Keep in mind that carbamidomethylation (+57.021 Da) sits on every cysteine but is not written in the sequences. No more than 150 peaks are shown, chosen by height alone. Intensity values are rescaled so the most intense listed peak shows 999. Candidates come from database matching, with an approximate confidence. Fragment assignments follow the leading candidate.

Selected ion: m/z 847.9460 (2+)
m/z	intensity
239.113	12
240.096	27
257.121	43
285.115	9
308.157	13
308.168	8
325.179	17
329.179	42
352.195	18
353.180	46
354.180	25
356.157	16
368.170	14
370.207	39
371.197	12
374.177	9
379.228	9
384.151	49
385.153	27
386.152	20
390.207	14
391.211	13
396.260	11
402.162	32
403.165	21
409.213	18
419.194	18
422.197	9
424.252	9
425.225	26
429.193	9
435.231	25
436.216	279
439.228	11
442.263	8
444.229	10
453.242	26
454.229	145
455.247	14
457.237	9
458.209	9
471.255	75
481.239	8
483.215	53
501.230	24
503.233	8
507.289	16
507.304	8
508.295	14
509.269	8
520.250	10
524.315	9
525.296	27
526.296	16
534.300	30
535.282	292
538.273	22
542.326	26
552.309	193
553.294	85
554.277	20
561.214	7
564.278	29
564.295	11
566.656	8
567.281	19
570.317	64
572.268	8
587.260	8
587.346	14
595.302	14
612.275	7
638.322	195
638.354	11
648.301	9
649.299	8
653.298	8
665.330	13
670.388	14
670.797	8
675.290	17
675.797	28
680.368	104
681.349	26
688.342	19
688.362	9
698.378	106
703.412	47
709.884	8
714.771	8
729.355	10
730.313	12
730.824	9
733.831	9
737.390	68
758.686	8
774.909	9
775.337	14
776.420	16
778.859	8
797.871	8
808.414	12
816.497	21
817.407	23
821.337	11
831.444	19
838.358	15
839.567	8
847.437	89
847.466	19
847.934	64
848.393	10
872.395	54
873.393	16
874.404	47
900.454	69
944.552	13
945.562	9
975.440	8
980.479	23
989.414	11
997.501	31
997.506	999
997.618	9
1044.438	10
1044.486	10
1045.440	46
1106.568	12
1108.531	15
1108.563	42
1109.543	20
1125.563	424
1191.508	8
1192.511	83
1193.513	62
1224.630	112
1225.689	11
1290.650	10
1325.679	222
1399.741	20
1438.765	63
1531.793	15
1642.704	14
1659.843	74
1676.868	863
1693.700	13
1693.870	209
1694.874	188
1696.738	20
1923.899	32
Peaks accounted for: y3 +NTR 390.207, y5 +TF 638.322, y6 +V 737.390, y7 +Y 900.454, y8 +P 997.506, y9 +Q 1125.563, y10 +V 1224.630, y11 +T 1325.679, y12 +I 1438.765, b2 +QQ 257.121, b3 +I 370.207, b4 +T 471.255, b5 +V 570.317, b6 +Q 698.378, y4-NH3 520.250, y8-NH3 980.479, y9-NH3 1108.531, y9-H2O++ 554.277, y13-H2O++ 774.909, b2-H2O 239.113, b2-NH3 240.096, b3-H2O 352.195, b3-NH3 353.180, b4-H2O 453.242, b4-NH3 454.229, b5-H2O 552.309, b5-NH3 553.294, b6-H2O 680.368, b6-NH3 681.349, a5 542.326, a6 670.388, p 1694.874, int. TVQ 329.179, int. QITV 442.263, y9-NH3 isotope 1109.543
Candidates, best first:
#1 QQITVQPYVTFNTR [high]
Mods: none | Theoretical neutral mass: 1693.8788 Da | Error: -0.8 ppm | Cleavages seen: 9 of 13 | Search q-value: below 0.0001 | Precursor neutral mass: 1693.877 Da | Order taken from the database: T10-F11, N12-R14

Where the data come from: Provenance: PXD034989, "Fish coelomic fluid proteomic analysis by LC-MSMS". Digestion enzyme: trypsin. The mass spectrometer was timsTOF Pro.